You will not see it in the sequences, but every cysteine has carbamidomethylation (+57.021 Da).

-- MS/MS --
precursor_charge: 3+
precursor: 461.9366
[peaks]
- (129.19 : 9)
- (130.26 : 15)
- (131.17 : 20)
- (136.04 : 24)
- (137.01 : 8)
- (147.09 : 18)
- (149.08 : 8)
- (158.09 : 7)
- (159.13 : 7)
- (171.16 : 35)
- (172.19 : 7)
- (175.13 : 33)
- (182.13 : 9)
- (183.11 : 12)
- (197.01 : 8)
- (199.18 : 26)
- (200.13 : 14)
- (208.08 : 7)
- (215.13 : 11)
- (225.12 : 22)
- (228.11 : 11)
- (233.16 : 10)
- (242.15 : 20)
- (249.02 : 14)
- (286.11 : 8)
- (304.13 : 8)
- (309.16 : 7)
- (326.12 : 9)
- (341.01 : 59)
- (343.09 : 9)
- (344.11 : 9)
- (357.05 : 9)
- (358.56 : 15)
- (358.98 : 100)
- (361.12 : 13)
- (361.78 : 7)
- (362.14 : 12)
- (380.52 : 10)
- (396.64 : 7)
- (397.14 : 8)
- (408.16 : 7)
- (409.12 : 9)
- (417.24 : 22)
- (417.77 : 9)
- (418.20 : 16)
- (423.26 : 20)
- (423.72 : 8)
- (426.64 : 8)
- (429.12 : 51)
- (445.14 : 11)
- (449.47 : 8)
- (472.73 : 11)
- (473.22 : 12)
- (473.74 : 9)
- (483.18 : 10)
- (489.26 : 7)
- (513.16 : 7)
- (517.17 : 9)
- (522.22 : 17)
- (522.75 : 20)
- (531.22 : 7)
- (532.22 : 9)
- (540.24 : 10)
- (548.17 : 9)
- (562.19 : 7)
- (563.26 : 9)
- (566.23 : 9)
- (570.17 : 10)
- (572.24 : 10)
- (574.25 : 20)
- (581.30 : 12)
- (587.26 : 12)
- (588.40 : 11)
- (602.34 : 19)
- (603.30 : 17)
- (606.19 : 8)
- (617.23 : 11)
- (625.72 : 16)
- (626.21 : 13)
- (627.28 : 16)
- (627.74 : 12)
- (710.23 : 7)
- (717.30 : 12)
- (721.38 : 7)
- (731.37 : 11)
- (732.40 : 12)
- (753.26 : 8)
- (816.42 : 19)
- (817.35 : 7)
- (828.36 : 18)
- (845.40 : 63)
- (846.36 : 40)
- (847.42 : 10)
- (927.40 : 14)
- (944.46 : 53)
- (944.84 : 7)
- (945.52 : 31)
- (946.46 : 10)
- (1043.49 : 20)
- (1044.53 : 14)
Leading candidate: IQVVVNELRGEK
Match probability: 99%
Alternative assignments: none in contention
Mods: none | Calculated monoisotopic mass: 1382.7882 Da | Mass error: -0.1 ppm | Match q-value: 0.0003 | From protein: Transcription termination/antitermination protein NusA (nusA, Q10XM1) | Measured neutral mass: 1382.788 Da
Ion assignments:
- y1, 147.09
- y4, 489.26
- y5, 602.34
- y6, 731.37
- y7, 845.40
- y7++, 423.72
- y8, 944.46
- y8++, 473.22
- y9, 1043.49
- y9++, 522.75
- y10++, 572.24
- b2, 242.15
- b3++, 171.16
- b2-NH3, 225.12
- y7 isotope, 846.36
- y9 isotope, 1044.53

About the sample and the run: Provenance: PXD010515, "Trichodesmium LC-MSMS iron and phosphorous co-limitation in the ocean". The sample under study is from Trichodesmium erythraeum IMS101. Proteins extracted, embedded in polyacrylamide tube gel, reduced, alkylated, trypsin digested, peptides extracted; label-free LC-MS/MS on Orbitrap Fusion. The sample: strain: IMS101. enzyme=trypsin. Tandem mass spectra were obtained on Orbitrap Fusion. Fragments were measured at unit resolution, so match them within 0.5 m/z.